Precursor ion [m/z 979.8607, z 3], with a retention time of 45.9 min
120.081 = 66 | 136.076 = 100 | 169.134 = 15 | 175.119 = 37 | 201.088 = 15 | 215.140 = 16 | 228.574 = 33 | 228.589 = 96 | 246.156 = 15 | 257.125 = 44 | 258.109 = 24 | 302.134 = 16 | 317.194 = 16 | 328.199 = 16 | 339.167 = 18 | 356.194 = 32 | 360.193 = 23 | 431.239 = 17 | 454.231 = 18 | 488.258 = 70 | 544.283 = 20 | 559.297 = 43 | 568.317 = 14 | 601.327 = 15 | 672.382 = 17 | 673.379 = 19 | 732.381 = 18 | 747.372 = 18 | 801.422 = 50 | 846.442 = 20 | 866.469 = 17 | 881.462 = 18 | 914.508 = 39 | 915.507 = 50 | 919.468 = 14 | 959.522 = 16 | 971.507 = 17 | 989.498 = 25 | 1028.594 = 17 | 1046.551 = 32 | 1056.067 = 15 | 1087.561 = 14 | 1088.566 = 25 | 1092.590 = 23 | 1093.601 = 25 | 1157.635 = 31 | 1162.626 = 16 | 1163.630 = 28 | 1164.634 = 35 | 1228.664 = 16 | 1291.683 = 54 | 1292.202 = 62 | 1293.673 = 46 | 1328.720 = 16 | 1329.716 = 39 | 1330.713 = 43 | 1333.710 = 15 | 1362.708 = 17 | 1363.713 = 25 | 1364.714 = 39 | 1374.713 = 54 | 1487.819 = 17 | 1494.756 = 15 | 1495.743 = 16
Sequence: VGAGAPVYLAAVLEYLTAEILELAGNAAR plus a sodium ion in place of a proton (+21.982 Da), site not determined - 0.40; alternatively none of these - 0.60
Peak annotations: 175.119 = y1; 246.156 = y2; 317.194 = y3; 431.239 = y4; 488.258 = y5; 559.297 = y6; 672.382 = y7; 801.422 = y8; 914.508 = y9; 1328.720 = y13; 356.194 = b5; 1333.710 = b14; 1046.551 = y20-H2O²⁺; 328.199 = a5; 257.125 = NAA internal; 302.134 = TAE internal; 360.193 = PVY internal; 136.076 = immonium Y

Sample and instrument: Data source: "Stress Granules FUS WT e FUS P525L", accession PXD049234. The sample material stems from Homo sapiens. Sample conditions: material: stress granule immunoprecipitate; genotype: FUS wild type; treatment: anti-GFP pull-down (GFP-G3BP1); stress: sodium arsenite 0.5 mM. The digest was prepared with trypsin. Instrument used: Orbitrap Exploris 480. Fragmentation used: HCD.